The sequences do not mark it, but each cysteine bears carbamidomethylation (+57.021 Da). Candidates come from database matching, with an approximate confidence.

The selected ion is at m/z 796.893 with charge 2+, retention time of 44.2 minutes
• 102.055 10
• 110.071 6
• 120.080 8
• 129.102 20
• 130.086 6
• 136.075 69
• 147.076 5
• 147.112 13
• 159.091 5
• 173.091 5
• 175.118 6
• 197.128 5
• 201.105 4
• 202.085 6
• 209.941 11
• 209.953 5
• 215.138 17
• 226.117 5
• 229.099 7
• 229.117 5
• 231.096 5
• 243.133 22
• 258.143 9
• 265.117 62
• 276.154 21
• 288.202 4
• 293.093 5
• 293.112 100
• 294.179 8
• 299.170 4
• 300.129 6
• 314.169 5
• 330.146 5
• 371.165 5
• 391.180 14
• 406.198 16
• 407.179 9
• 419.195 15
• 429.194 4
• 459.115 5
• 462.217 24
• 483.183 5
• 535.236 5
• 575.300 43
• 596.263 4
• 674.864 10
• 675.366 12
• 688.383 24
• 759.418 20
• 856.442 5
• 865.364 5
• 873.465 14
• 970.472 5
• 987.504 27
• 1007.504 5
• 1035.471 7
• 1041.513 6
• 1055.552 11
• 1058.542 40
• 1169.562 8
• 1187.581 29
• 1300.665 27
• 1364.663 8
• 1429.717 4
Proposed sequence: YELEANNAILADEK
Estimated probability: 99%
Lower-ranked matches: none
Modifications: none | Monoisotopic mass: 1591.7730 Da | Matched intensity: 77% | Protein match: Adenosine kinase (LOC116298541, A0A6P8IBL1) | Residues: 39-52 | Neutral mass: 1591.771 Da
Peak labels: b2 293.112 | Imm-Y 136.075 | a2 265.117 | y5 575.300 | y10 1058.542 | y11 1187.581 | y12 1300.665 | y9 987.504 | y4 462.217 | y6 688.383 | internal-EL 243.133 | y2 276.154 | y1-H2O 129.102 | y7 759.418 | internal-EL-CO 215.138 | b3 406.198 | y3 391.180 | y8 873.465 | y1 147.112 | Imm-E 102.055 | y2-H2O 258.143 | y11-H2O 1169.562 | internal-ANN 300.129 | y10-NH3 1041.513 | y1-NH3 130.086 | y8-NH3 856.442 | b4 535.236 | internal-ANNA 371.165 | internal-LEA 314.169 | y9-NH3 970.472 | internal-LADE 429.194 | y13 1429.717 | internal-NAI 299.170

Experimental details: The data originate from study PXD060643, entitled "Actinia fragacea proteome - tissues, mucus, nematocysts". The analysed material came from Actinia fragacea. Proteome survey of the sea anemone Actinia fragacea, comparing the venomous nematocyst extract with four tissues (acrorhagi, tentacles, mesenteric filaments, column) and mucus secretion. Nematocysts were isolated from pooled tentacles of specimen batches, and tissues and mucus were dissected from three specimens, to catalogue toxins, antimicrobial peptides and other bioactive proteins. Sample conditions: extract: SDT buffer protein extract, trypsin digest. Digested with trypsin. Instrument | Q Exactive HF.